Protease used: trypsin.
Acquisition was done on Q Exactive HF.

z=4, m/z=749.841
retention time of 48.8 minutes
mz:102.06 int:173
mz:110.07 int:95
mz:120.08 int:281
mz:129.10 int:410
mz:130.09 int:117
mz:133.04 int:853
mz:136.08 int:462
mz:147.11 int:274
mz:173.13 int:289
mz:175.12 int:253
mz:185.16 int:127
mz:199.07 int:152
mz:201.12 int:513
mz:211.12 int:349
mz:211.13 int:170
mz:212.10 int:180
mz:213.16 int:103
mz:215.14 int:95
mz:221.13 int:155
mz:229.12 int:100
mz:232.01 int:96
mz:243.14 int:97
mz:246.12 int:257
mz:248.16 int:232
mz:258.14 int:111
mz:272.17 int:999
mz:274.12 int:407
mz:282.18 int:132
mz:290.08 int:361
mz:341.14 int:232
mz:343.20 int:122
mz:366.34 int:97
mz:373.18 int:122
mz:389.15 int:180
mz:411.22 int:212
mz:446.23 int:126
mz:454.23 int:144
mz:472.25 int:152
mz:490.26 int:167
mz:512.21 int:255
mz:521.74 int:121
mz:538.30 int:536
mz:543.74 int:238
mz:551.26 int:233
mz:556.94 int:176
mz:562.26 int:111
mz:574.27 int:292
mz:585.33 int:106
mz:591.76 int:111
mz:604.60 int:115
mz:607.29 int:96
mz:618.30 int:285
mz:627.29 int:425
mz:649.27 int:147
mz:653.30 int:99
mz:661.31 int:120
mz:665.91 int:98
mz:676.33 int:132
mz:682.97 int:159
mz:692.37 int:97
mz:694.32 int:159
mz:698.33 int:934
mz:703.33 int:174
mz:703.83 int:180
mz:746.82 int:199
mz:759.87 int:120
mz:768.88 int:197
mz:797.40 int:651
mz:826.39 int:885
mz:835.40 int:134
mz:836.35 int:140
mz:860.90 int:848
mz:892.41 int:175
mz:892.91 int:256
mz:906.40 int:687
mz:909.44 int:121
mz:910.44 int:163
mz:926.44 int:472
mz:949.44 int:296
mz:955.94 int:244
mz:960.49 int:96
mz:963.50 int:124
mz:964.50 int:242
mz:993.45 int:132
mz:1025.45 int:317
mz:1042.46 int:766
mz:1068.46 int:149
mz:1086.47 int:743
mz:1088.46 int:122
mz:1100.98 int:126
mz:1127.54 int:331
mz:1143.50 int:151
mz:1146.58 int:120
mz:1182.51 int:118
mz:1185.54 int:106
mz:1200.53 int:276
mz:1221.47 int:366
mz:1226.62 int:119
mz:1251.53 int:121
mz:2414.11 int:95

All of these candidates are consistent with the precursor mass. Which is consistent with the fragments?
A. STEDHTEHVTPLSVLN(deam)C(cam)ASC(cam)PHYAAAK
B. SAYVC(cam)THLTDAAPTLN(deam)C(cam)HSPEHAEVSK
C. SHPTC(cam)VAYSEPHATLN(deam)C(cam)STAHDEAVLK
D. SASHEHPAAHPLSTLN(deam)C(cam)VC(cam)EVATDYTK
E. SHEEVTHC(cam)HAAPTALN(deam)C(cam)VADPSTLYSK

Choice D (SASHEHPAAHPLSTLN(deam)C(cam)VC(cam)EVATDYTK). A count of matched b and y ions gives 1 for A, 3 for B, 7 for C, 20 for D and 2 for E.

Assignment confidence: 98%
Assignments: 147.11 [y1+], 248.16 [y2+], 411.22 [y3+], 627.29 [y5+], 698.33 [y6+], 797.40 [y7+], 926.44 [y8+], 1086.47 [y9+], 543.74 [y9++], 1185.54 [y10+], 512.21 [b5+], 649.27 [b6+], 1025.45 [b10+], 618.30 [b12++], 768.88 [b15++], 826.39 [b16++], 551.26 [b16+++], 906.40 [b17++], 604.60 [b17+++], 955.94 [b18++], 129.10 [y1-H2O+], 130.09 [y1-NH3+], 1068.46 [y9-H2O+], 703.33 [b14-H2O++], 759.87 [b15-H2O++], 389.15 [int. LN(deam)C(cam)], 102.06 [E immonium], 110.07 [H immonium], 133.04 [C(cam) immonium], 136.08 [Y immonium], 703.83 [b14-H2O++ M+1]